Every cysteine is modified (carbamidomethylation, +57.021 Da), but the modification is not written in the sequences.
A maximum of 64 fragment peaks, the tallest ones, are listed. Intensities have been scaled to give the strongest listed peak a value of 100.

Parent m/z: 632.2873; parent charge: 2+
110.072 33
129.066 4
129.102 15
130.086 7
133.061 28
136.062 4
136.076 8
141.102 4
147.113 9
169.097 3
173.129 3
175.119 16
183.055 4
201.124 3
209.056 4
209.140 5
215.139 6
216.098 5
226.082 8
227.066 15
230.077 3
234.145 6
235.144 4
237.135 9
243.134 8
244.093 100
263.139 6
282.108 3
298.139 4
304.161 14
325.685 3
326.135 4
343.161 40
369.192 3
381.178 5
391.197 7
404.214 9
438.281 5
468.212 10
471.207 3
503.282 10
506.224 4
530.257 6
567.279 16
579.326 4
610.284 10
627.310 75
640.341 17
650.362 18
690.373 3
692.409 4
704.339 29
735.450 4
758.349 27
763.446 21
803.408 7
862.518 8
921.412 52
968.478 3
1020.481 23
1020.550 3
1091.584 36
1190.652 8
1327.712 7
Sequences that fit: {"DQVYMPPEER": "99%"}
Calculated monoisotopic mass: 1262.5601 Da
Error: -0.1 ppm
Share of listed intensity explained: 51%
Cleavages seen: 7 of 9
Residues the ladder does not order: D1-Q2, P7-E8
Identified fragments: 136.076 = imm Y, 175.119 = y1, 216.098 = a2, 226.082 = b2-H2O, 227.066 = b2-NH3, 235.144 = VY-CO internal, 244.093 = b2, 263.139 = VY internal, 304.161 = y2, 326.135 = b3-NH3, 343.161 = b3, 391.197 = QVY internal, 506.224 = b4, 530.257 = y4, 610.284 = y5-NH3, 627.310 = y5, 758.349 = y6, 921.412 = y7, 1020.481 = y8

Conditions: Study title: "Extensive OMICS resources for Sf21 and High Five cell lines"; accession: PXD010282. Organisms in this study: Spodoptera frugiperda and Trichoplusia ni. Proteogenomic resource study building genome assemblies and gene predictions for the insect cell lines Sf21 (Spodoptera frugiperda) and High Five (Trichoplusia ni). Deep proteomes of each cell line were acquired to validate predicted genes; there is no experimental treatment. Sample conditions: strain: Sf21; material: cells; extract: tryptic peptides, high pH reversed-phase prefractionated; method: MaxQuant Andromeda peak list, HCD FTMS. The proteins were cleaved with trypsin. Fragment m/z values are singly charged equivalents where a charge could be assigned, and as recorded otherwise.